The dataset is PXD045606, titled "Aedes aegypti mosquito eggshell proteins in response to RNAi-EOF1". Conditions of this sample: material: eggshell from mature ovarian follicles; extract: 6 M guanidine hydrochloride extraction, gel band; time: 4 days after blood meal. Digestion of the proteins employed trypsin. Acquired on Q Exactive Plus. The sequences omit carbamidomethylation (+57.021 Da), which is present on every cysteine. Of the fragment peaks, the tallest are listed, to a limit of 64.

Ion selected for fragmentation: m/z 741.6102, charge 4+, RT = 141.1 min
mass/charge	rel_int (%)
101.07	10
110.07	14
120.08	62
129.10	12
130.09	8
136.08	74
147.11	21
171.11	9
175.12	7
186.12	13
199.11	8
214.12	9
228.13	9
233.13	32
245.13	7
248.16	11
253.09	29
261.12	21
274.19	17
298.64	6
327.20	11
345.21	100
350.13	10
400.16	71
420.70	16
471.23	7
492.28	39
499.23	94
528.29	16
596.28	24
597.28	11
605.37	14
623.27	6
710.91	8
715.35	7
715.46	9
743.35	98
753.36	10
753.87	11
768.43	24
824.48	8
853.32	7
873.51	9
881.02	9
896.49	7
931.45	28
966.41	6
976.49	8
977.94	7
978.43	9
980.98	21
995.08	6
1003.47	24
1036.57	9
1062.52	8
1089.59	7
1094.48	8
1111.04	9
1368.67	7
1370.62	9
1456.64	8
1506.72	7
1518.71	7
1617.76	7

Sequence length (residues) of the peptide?
Number of residues: 25.

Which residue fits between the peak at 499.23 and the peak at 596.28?
They sit 97.05 apart, and that matches proline (P) (residue mass 97.05).

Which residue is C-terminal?
Lysine (K).

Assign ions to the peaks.
y1 +K 147.11; y2 +T 248.16; y3 +P 345.21; y4 +F 492.28; y5 +L 605.37; y6 +Y 768.43; y7 +Q 896.49; y11 1368.67; y12++ +H 753.36; y16++ 931.45; y17++ +V 980.98; y18++ +Y 1062.52; y19++ +P 1111.04; b2 +DH 253.09; b3 +F 400.16; b4 +V 499.23; b5 +P 596.28; b5++ 298.64; b6 +F 743.35; b7++ +P 420.70; b8 +Y 1003.47; b17++ 977.94; y1-H2O 129.10; y1-NH3 130.09; y3-H2O 327.20; a4 471.23; internal AV 171.11; internal PT 199.11; internal VGA 228.13; internal PY-CO 233.13; internal PF 245.13; internal PY 261.12; Q immonium 101.07; H immonium 110.07; F immonium 120.08; Y immonium 136.08; y12++ isotope 753.87

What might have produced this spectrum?
DHFVPFPYVGAVEHEDDLQYLFPTK (confident)